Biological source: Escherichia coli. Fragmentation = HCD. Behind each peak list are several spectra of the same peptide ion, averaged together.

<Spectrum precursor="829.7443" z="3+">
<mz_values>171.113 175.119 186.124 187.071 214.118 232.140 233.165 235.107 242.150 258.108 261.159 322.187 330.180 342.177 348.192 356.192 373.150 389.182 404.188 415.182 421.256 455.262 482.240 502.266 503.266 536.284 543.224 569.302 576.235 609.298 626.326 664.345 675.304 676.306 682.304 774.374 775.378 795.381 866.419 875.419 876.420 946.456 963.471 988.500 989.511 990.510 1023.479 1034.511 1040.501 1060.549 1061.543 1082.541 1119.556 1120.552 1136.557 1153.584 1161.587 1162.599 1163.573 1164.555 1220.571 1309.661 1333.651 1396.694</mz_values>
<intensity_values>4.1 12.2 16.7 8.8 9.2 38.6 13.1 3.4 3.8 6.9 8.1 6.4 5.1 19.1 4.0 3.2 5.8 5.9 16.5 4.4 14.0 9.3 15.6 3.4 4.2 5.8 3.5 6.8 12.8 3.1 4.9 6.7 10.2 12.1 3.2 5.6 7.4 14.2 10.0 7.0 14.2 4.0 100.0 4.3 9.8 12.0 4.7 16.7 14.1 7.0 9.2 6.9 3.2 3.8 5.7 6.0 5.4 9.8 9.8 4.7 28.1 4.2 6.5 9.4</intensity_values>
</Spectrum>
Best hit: NVQLN[Deamidated]GPTTDIIGEAPAMQDVFR [99%]
Modifications: deamidation on N5; Bond coverage: 14 of 22; Order not shown by the fragments: N1-V2, N5-I11, G13-E14
Fragment annotation:
171.113,internal IG
175.119,y1
186.124,a2
187.071,internal GE
214.118,b2
242.150,internal QL
258.108,internal GEA
322.187,y2
342.177,b3
415.182,internal PTTD
421.256,y3
455.262,b4
482.240,y8(2+)
536.284,y4
543.224,internal PAMQD
609.298,b6-18
664.345,y5
795.381,y6
866.419,y7
963.471,y8
1023.479,b10-18
1034.511,y9
1136.557,b11-18
1220.571,y11
1333.651,y12